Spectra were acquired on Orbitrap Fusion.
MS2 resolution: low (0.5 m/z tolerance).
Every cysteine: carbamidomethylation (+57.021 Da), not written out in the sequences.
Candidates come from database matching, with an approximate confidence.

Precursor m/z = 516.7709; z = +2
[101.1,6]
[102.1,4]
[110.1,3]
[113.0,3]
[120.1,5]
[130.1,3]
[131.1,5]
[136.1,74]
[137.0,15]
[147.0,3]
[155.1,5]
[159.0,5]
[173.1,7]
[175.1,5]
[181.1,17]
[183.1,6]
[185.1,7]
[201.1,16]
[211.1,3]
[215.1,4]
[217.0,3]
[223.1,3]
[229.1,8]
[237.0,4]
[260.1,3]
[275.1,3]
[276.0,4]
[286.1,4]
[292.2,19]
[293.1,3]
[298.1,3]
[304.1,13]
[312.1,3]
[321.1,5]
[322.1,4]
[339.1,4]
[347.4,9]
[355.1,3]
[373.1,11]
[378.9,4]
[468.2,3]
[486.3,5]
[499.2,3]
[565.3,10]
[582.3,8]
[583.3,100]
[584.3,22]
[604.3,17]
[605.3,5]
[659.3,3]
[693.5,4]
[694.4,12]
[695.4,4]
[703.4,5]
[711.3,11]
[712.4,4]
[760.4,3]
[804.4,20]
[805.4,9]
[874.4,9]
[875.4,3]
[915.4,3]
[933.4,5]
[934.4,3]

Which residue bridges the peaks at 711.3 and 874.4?
With a residue mass of 163.1, tyrosine (Y) matches the gap of 163.1.

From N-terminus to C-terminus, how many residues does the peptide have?
Length: 9 residues.

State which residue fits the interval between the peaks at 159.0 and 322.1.
Between the peaks lies a gap of 163.1, matching tyrosine (Y), for which the residue mass is 163.1.

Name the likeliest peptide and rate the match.
GTYQPLSTR[+10.0083]
Match confidence: very high

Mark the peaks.
185.1 y_1
286.1 y_2
373.1 y_3
486.3 y_4
583.3 y_5
292.2 y_5^2+
711.3 y_6
874.4 y_7
159.0 b_2
322.1 b_3
355.1 y_3-18
468.2 y_4-18
565.3 y_5-18
694.4 y_6-17
347.4 y_6-18^2+
304.1 b_3-18
131.1 a_2
136.1 Imm-Y
584.3 y_5 isotope
695.4 y_6-17 isotope
712.4 y_6 isotope
875.4 y_7 isotope

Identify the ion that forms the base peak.
The peak at m/z 583.3 is y_5: the last 5 residues (PLSTR), charge 1+.

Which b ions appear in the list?
b2 and b3.